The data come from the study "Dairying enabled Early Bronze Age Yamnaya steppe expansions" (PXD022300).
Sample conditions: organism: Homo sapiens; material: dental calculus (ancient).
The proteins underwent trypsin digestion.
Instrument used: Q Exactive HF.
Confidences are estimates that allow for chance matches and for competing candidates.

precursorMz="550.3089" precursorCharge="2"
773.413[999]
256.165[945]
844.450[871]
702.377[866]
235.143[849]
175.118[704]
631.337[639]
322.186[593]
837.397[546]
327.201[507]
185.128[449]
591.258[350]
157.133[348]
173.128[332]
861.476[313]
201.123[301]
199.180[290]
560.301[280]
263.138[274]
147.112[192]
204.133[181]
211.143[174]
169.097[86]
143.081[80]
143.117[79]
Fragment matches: 147.112 y1, 204.133 y2, 560.301 y6, 631.337 y7, 702.377 y8, 773.413 y9, 844.450 y10, 143.081 b2, 256.165 b3, 327.201 b4, 157.133 int(AL-CO), 185.128 int(AL)
Call: AALAAAAADAVGK 0.99
Modifications: none
Calculated mass: 1098.6033 Da
Precursor error: -0.1 ppm
Intensity explained: 57%
Bond coverage: 8 of 12
Neutral mass: 1098.603 Da